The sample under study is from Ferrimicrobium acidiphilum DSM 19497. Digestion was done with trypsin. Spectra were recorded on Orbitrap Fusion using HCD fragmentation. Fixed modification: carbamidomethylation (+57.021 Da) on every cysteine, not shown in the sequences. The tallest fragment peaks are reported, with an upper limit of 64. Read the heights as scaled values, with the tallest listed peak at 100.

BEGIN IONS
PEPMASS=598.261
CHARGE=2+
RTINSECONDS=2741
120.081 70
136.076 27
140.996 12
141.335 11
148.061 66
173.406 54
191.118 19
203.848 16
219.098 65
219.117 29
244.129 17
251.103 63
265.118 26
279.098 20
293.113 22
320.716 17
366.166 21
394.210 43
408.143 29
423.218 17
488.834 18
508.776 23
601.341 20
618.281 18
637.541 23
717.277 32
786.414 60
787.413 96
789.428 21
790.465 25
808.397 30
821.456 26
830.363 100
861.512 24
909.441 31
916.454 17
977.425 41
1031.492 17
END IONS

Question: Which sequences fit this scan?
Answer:
* YEDPDPIFAE, 0.99

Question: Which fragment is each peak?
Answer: 148.061 y1, 219.098 y2, 366.166 y3, 293.113 b2, 408.143 b3, 717.277 b6, 830.363 b7, 977.425 b8, 265.118 a2, 120.081 F immonium, 136.076 Y immonium

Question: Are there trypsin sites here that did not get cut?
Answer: Zero.